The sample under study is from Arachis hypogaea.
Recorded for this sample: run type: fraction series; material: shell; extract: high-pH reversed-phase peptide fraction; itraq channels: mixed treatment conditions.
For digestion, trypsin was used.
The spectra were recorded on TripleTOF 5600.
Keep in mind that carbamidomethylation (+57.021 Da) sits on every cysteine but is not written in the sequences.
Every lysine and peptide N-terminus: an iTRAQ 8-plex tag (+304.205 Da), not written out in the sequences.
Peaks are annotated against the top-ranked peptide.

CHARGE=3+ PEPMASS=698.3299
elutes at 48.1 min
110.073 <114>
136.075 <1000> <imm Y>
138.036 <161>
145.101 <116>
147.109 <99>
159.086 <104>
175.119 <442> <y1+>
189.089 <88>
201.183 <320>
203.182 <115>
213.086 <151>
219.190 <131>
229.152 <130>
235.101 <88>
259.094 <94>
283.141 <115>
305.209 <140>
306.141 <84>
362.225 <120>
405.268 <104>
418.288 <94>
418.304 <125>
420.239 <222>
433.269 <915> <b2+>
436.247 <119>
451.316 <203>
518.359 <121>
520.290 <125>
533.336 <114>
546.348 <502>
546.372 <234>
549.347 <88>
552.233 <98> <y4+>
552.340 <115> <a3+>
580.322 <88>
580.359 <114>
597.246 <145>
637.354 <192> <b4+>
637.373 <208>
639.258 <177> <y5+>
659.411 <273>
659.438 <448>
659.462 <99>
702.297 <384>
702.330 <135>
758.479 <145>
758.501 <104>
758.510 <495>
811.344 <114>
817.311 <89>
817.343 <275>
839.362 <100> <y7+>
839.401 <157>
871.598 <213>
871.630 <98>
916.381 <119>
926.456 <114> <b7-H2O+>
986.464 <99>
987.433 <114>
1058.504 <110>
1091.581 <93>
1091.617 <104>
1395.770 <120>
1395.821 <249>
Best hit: GAFGYGSYFSLSMMDR, 90%
PTMs: only the fixed ones
Error: -1.1 ppm
Matched intensity: 26%
Bond coverage: 6 of 15
Order not fixed by the main ion series: G1-A2, F3-G4, Y5-F9, S10-L11, M13-D15